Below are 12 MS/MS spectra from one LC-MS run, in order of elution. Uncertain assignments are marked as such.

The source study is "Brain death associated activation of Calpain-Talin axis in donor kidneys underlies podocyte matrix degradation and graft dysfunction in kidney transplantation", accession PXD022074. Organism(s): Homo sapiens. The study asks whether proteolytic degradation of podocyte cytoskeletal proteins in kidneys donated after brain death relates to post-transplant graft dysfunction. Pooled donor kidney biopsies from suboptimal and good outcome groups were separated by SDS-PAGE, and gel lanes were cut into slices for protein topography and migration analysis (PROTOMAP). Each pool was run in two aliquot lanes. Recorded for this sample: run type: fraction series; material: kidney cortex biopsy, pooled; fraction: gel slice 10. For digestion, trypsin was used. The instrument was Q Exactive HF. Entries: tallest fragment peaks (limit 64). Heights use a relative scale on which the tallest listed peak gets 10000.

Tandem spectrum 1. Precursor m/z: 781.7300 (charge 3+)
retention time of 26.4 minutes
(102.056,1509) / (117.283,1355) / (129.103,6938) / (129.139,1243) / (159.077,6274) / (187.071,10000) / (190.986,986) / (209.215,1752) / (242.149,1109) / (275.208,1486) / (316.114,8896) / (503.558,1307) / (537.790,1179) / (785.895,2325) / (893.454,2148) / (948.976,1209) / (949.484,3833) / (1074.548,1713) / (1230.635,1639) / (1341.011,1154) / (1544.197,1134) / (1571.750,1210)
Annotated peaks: 275.21: y2 | 1074.55: y9 | 537.79: y9²⁺ | 1230.64: y11 | 785.90: y14²⁺ | 893.45: y16²⁺ | 187.07: b2 | 316.11: b3 | 129.10: y1-H2O | 948.98: y17-NH3²⁺ | 159.08: a2 | 242.15: int(LQ) | 102.06: imm E | 949.48: y17-NH3²⁺ iso1
Leading candidate: DAELQSKPQDGVSNNNEIQKK selected as M+1
Probability: 90%
Other possibilities: none in contention

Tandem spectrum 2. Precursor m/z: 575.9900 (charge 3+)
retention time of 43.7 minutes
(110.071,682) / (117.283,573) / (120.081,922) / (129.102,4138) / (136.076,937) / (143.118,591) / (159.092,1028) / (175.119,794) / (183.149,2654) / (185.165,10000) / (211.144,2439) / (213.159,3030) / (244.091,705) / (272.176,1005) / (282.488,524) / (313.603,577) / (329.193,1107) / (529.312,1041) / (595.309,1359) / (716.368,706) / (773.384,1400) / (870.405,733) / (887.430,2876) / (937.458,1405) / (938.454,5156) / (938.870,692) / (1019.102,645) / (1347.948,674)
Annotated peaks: 175.12: y1 | 272.18: y2 | 329.19: y3 | 716.37: y7 | 773.38: y8 | 887.43: y9 | 529.31: b4 | 870.41: y9-NH3 | 159.09: imm W
Leading candidate: TKWIPLVNGGTTQGPR selected as M+1
Probability: 90%
Other possibilities: none in contention

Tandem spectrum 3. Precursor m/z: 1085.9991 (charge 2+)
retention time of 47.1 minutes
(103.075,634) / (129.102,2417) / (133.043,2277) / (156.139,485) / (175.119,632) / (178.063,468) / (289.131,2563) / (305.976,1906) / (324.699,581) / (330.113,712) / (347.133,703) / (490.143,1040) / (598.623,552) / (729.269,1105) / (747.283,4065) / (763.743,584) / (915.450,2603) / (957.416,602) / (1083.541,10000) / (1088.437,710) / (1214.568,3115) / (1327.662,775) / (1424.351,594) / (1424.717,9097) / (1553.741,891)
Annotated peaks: 175.12: y1 | 915.45: y8 | 1083.54: y10 | 1214.57: y11 | 1327.66: y12 | 1424.72: y13 | 1553.74: y14 | 330.11: b3 | 490.14: b4 | 747.28: b6 | 957.42: b8 | 1088.44: b9 | 729.27: b6-H2O | 289.13: int(C(+57.02)K) | 133.04: imm C(cam)
Leading candidate: C(+39.99)SVC(+57.02)KEPIMPAPGQEETVR
Probability: 70%
Other possibilities: none in contention

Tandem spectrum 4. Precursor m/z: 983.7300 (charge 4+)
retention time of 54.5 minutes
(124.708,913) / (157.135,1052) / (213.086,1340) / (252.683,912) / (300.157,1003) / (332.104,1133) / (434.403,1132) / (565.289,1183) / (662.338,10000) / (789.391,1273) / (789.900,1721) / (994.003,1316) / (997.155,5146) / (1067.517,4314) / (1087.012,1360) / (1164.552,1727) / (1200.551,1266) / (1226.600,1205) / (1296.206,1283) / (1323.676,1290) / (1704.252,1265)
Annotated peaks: 565.29: y11²⁺ | 1226.60: y12 | 1323.68: y13 | 662.34: y13²⁺ | 789.90: y16²⁺ | 1067.52: y32³⁺ | 300.16: b3 | 157.14: a2 | 213.09: int(DP)
Leading candidate: ALDSEVDPDPEGDLGVRGPVFGEPSAPPHTSGVSLGESR selected as M+2
Probability: 60%
Other possibilities: none in contention

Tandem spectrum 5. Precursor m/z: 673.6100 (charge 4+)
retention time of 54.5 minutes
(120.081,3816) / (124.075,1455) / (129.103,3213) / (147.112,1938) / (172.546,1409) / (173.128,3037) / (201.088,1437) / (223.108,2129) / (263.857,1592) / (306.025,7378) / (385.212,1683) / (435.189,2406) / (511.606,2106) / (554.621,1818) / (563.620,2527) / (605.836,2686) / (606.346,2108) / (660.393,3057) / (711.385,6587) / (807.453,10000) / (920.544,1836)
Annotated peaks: 147.11: y1 | 660.39: y6 | 807.45: y7 | 920.54: y8 | 385.21: b6²⁺ | 605.84: b10²⁺ | 711.39: b12²⁺ | 129.10: y1-H2O | 201.09: int(EA) | 435.19: int(FSEA) | 120.08: imm F
Leading candidate: RLC(+57.02)NKPIQSLPNM(+15.99)DSIFSEALLK selected as M+1
Probability: 90%
Other possibilities: none in contention

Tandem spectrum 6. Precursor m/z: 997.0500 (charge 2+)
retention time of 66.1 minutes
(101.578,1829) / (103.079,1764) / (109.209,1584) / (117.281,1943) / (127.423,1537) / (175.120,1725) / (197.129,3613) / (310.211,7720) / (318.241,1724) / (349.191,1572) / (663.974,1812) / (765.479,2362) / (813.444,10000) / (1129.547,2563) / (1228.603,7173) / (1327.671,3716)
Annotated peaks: 175.12: y1 | 813.44: y7 | 1129.55: y10 | 1228.60: y11 | 1327.67: y12 | 197.13: b2 | 310.21: b3 | 765.48: b7
Leading candidate: (+26.02)-LGILDKVVNSDPVEEAIR
Probability: 40%
Other possibilities: none in contention

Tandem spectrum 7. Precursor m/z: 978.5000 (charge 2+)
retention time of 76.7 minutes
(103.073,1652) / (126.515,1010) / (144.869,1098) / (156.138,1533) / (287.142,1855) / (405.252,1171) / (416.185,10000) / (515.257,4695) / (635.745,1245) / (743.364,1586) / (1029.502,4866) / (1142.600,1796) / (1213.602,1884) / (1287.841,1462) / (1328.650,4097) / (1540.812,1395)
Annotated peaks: 1029.50: y9 | 1142.60: y10 | 1328.65: y12 | 1540.81: y14 | 287.14: b2 | 416.19: b3 | 515.26: b4 | 743.36: b6
Leading candidate: (+42.01)-IMEVIDAITTTAQSHQR
Probability: 40%
Other possibilities: none in contention

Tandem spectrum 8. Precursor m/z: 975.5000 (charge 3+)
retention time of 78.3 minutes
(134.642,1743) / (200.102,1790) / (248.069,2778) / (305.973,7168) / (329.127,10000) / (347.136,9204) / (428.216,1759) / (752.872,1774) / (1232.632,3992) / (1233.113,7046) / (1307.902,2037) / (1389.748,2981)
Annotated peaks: 1389.75: y12 | 1232.63: y21²⁺ | 248.07: b2 | 347.14: b3 | 329.13: b3-H2O
Leading candidate: C(+57.02)SVLPLSQNQEFMPFVKELSEALTR selected as M+1
Probability: 55%
Other possibilities: none in contention

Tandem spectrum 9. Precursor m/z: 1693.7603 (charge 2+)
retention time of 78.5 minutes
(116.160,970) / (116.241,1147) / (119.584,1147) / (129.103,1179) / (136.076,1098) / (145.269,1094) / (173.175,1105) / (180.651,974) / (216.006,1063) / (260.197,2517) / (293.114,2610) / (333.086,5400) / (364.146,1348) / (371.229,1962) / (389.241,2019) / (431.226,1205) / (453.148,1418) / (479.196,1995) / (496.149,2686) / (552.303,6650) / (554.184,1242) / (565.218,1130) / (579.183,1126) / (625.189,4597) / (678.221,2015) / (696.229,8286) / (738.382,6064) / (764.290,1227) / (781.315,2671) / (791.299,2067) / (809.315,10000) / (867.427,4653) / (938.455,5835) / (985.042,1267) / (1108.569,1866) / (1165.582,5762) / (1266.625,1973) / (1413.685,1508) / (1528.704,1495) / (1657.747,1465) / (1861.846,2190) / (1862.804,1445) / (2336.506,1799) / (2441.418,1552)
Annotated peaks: 260.20: y2 | 389.24: y3 | 552.30: y4 | 738.38: y5 | 867.43: y6 | 938.46: y7 | 1108.57: y9 | 1165.58: y10 | 1266.63: y11 | 1413.69: y12 | 1528.70: y13 | 1657.75: y14 | 1861.85: y16 | 809.32: b7 | 129.10: y1-H2O | 371.23: y3-H2O | 791.30: b7-H2O | 781.32: a7 | 293.11: int(YE) | 333.09: int(N(+0.98)GC(+57.02)) | 364.15: int(YEA) | 496.15: int(N(+0.98)GC(+57.02)Y) | 136.08: imm Y
Leading candidate: IN(+0.98)GC(+57.02)YEALSGGATTEGFEDFTGGIAEWYELK
Probability: 90%
Other possibilities: none in contention

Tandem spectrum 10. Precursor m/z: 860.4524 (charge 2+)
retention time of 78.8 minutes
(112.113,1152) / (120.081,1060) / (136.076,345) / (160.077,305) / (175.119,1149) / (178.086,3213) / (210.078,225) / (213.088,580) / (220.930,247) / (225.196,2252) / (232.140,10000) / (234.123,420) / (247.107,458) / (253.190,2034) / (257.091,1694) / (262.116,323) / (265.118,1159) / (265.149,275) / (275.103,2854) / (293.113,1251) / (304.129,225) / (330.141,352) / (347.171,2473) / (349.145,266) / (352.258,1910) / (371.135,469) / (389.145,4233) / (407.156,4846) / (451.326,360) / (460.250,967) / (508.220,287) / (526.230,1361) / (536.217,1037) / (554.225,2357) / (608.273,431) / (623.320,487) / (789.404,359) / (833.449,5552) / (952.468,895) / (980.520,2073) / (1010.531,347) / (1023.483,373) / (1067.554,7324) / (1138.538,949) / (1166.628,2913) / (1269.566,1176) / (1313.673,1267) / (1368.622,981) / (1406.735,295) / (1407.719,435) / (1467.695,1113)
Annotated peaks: 175.12: y1 | 789.40: y7 | 952.47: y8 | 1138.54: y10 | 1269.57: y11 | 1368.62: y12 | 1467.70: y13 | 253.19: b2 | 352.26: b3 | 451.33: b4 | 112.11: a1 | 225.20: a2 | 136.08: imm Y
Leading candidate: (+26.02)-IIVVMDAYGSELVER
Probability: 85%
Other possibilities: none in contention

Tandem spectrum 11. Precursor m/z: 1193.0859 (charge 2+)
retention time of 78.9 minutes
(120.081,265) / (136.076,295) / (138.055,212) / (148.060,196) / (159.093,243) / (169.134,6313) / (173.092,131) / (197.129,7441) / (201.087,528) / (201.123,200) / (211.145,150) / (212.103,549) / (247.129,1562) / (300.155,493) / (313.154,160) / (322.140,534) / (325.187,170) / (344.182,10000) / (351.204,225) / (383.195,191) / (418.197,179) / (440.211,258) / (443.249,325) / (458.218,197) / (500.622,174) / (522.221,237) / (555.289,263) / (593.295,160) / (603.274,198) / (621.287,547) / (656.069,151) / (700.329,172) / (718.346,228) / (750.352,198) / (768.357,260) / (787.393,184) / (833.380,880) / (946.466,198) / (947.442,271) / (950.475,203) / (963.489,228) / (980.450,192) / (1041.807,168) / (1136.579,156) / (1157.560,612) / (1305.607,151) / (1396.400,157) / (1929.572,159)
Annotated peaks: 148.06: y1 | 247.13: y2 | 344.18: y3 | 443.25: y4 | 201.09: b2 | 300.16: b3 | 621.29: b6 | 768.36: b7 | 383.20: b4-H2O | 440.21: b5-H2O | 603.27: b6-H2O | 750.35: b7-H2O | 173.09: a2 | 593.30: a6 | 169.13: int(VP-CO) | 197.13: int(VP) | 201.12: int(VT) | 211.15: int(PL) | 322.14: int(TGY) | 555.29: int(PLGTW) | 120.08: imm F | 136.08: imm Y | 159.09: imm W
Leading candidate: AEVTGYFPLGTWYDLQTVPVE
Probability: 99%
Other possibilities: none in contention

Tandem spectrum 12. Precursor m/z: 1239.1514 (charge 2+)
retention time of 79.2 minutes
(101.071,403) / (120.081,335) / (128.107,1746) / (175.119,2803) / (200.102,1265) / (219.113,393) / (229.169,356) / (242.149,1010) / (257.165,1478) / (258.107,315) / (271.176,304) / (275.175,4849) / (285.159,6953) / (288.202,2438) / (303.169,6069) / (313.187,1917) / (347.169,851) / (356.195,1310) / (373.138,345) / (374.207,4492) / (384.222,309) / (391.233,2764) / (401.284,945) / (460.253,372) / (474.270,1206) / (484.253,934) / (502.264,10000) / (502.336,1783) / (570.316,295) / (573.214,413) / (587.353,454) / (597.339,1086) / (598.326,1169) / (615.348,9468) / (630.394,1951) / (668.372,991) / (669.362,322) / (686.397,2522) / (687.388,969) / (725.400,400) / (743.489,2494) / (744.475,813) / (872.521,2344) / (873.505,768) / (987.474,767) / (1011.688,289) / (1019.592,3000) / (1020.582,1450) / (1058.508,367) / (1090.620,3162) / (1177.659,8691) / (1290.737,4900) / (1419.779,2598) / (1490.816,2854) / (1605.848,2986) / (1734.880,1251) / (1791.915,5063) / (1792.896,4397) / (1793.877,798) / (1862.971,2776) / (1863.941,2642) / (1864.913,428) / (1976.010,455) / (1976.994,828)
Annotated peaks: 175.12: y1 | 288.20: y2 | 401.28: y3 | 502.34: y4 | 630.39: y5 | 743.49: y6 | 872.52: y7 | 1019.59: y8 | 1090.62: y9 | 1177.66: y10 | 1290.74: y11 | 1419.78: y12 | 1490.82: y13 | 1605.85: y14 | 1734.88: y15 | 1791.92: y16 | 1862.97: y17 | 1976.01: y18 | 303.17: b2 | 374.21: b3 | 502.26: b4 | 615.35: b5 | 686.40: b6 | 987.47: b9 | 1058.51: b10 | 271.18: y2-NH3 | 285.16: b2-H2O | 356.20: b3-H2O | 484.25: b4-H2O | 597.34: b5-H2O | 598.33: b5-NH3 | 668.37: b6-H2O | 669.36: b6-NH3 | 725.40: b7-H2O | 128.11: a1 | 275.18: a2 | 474.27: a4 | 587.35: a5 | 200.10: int(AQ) | 219.11: int(FA) | 242.15: int(QL) | 258.11: int(AGE) | 313.19: int(AQL) | 347.17: int(FAQ) | 384.22: int(AQLA) | 460.25: int(FAQL) | 101.07: imm Q | 120.08: imm F
Leading candidate: (+42.01)-LFAQLAGEDAEISAFELQTILR
Probability: 70%
Other possibilities: none in contention